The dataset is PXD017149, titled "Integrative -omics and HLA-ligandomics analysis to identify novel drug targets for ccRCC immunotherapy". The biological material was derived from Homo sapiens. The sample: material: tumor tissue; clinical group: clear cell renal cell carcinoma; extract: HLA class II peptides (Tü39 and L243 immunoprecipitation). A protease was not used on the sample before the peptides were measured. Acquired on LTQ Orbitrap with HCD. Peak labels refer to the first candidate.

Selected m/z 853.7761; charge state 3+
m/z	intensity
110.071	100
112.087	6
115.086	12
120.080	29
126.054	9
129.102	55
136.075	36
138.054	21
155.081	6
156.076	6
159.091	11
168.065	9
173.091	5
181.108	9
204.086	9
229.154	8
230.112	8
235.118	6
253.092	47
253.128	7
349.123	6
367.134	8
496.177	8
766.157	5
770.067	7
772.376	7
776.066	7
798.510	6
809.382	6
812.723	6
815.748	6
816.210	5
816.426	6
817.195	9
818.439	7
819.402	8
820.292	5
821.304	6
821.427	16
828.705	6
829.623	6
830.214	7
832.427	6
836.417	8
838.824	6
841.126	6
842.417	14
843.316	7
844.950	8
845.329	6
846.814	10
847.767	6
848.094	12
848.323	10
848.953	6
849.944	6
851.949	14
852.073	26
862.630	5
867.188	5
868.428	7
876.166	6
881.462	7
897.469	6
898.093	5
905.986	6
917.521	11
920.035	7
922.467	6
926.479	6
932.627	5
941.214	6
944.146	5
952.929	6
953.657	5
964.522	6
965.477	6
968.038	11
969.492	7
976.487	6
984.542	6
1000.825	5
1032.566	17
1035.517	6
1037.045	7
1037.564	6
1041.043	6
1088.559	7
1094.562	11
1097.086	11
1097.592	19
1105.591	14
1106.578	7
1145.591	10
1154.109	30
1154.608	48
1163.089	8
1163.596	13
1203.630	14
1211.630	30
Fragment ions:
253.13,y2
917.52,y14++
968.04,y15++
1032.57,y16++
1097.09,y17++
1211.63,y19++
253.09,b2
367.13,b3
496.18,b4
1154.11,b18++
235.12,y2-H2O
349.12,b3-H2O
1145.59,b18-NH3++
847.77,p-H2O+++
848.09,p-NH3+++
110.07,H immonium
112.09,R-NH3 immonium
120.08,F immonium
136.08,Y immonium
1097.59,y17++ iso1
1154.61,b18++ iso1
Peptide: HDNEETFLKKYLYEIARRHP - fairly high
Mods: none
Precursor mass error: +1.4 ppm
Backbone bonds with an ion: 7 of 19
From protein: Albumin (ALB, P02768)
Protein positions: 152-171
Organism: Homo sapiens
Measured neutral mass: 2558.306 Da